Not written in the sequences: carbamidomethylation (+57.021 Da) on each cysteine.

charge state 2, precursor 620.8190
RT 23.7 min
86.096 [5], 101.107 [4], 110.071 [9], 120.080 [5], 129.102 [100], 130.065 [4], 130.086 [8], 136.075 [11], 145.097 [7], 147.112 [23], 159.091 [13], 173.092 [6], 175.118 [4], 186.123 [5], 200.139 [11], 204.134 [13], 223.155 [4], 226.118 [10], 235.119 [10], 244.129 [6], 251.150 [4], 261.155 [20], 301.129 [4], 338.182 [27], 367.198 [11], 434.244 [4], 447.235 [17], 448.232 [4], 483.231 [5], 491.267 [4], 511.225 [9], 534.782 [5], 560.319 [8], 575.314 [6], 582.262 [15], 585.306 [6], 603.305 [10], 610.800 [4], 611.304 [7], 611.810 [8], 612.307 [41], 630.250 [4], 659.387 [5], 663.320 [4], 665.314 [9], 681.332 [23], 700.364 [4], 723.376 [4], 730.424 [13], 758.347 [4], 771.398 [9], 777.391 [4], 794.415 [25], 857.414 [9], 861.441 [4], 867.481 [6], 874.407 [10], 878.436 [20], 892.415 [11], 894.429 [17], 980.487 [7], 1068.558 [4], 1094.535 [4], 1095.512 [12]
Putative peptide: ATSNHAVIWNK
Conf.: 90%
Mods: none | Precursor mass error: -10.1 ppm | Intensity explained: 60% | Bonds covered: 10 of 10 | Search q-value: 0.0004 | Neutral mass: 1239.623 Da | Specificity: one end was not made by the enzyme
Peak annotations: y1 147.112 | y2 261.155 | y3 447.235 | y4 560.319 | y5 659.387 | y6 730.424 | y7 867.481 | y7++ 434.244 | y8++ 491.267 | y9 1068.558 | y9++ 534.782 | y10++ 585.306 | b2 173.092 | b5 511.225 | b6 582.262 | b7 681.332 | b8 794.415 | b9 980.487 | b10 1094.535 | y1-H2O 129.102 | y1-NH3 130.086 | y2-NH3 244.129 | b7-H2O 663.320 | b8-NH3 777.391 | a2 145.097 | a5 483.231 | precursor-NH3++ 612.307 | int. WN 301.129 | immonium L/I 86.096 | immonium K 101.107 | immonium H 110.071 | immonium W 159.091

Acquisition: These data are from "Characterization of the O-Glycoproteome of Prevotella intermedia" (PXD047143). The specimen is from Prevotella intermedia ATCC 25611 = DSM 20706. The sample: strain: ATCC 25611. The peptides come from proteins digested with trypsin. Instrument: Orbitrap Fusion Lumos.